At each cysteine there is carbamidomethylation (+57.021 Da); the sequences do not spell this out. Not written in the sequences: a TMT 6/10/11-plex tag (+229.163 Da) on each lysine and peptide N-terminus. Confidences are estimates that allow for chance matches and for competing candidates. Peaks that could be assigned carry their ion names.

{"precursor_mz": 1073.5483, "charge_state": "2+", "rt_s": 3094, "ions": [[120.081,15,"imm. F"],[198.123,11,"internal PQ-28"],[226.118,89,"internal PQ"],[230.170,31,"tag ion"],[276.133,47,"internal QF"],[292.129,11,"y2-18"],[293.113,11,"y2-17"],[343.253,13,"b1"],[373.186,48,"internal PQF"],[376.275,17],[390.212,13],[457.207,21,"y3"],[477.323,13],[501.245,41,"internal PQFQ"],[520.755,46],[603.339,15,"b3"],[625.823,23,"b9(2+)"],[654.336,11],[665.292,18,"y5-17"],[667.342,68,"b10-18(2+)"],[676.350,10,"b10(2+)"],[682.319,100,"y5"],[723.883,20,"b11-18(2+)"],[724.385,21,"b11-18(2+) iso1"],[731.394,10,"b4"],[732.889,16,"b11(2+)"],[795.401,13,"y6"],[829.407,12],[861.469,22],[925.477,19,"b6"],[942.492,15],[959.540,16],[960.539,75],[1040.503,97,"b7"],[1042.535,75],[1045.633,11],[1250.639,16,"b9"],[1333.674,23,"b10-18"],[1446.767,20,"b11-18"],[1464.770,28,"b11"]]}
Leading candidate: IMEQGHDPLTLPQFQY
Confidence in the match: near certain, 99%
PTMs: only the fixed ones; Molecular formula: C95[13C]4H149N22[15N]O28S; Calculated monoisotopic mass: 2145.0768 Da; Mass error: +2.5 ppm; Share of listed intensity explained: 72%; Bond coverage: 9 of 15; Taxon: Oceanidesulfovibrio marinus

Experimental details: Origin (species): Oceanidesulfovibrio marinus. Recorded for this sample: run type: fraction series; strain: CS1; material: cells. The sample was digested using trypsin. Setup: Q Exactive Plus, HCD.